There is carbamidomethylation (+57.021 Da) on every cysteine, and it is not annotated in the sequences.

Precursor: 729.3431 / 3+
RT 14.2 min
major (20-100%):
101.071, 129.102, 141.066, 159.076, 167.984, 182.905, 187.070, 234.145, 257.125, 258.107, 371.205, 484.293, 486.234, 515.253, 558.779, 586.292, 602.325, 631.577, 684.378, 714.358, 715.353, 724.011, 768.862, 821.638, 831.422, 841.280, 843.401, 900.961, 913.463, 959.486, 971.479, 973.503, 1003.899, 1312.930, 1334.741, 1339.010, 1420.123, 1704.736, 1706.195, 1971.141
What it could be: {"ADAEKAQEQQQQM[Oxidation]AELHSK": 0.99}
Chemical formula: C88H144N28O35S | Precursor error: +0.2 ppm | Backbone bonds with an ion: 13 of 18 | Organism: Homo sapiens | Precursor neutral mass: 2185.007 Da | Order not shown by the fragments: A1-D2, E4-K5, A14-E15, S18-K19
Interpreted peaks:
101.071: immonium Q
159.076: a2
187.070: b2
234.145: y2
258.107: b3
371.205: y3
484.293: y4
486.234: b9(2+)
515.253: b5
586.292: b6
684.378: y6
714.358: b7
831.422: y7
843.401: b8
959.486: y8

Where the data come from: Species sampled: Homo sapiens. Protease used: trypsin. Fragmentation used: HCD.